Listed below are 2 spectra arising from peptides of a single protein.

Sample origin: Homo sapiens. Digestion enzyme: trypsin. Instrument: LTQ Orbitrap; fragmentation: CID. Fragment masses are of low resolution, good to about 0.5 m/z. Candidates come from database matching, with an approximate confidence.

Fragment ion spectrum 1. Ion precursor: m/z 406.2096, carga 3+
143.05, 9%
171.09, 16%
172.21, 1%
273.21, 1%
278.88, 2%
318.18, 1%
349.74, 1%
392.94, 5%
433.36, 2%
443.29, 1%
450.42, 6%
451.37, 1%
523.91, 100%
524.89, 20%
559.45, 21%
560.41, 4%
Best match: VAFDVEIHMR
Chance of being right: 99%
Could also be: none
Matched peaks:
278.88 → y4++
392.94 → y6++
450.42 → y7++
523.91 → y8++
559.45 → y9++
171.09 → b2
318.18 → b3
433.36 → b4
143.05 → a2

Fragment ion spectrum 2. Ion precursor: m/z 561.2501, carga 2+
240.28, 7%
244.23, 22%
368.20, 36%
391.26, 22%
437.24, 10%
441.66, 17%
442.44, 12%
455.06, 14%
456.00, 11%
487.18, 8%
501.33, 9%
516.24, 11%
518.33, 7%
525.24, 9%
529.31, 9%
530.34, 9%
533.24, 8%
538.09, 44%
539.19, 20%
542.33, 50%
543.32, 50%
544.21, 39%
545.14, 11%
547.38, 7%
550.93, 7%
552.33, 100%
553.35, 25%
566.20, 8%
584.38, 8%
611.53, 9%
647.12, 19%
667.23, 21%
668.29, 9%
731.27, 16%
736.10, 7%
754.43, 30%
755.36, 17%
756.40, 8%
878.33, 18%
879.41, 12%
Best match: [-17.0265]-QQQSEM[+15.9949]FPK
Chance of being right: 99%
Could also be: none
Matched peaks:
244.23 → y2
391.26 → y3
538.09 → y4
667.23 → y5
754.43 → y6
441.66 → y7++
240.28 → b2
368.20 → b3
455.06 → b4
584.38 → b5
731.27 → b6
878.33 → b7
437.24 → b4-H2O
566.20 → b5-H2O
552.33 → parent-H2O++
539.19 → y4 isotope
668.29 → y5 isotope
755.36 → y6 isotope
879.41 → b7 isotope

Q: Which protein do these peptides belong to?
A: Zinc finger protein 217 (ZNF217, O75362).

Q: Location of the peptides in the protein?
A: VAFDVEIHMR (139-148), QQQSEMFPK (836-844).

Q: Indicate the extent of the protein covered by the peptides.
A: 19 out of 1048 residues (2%).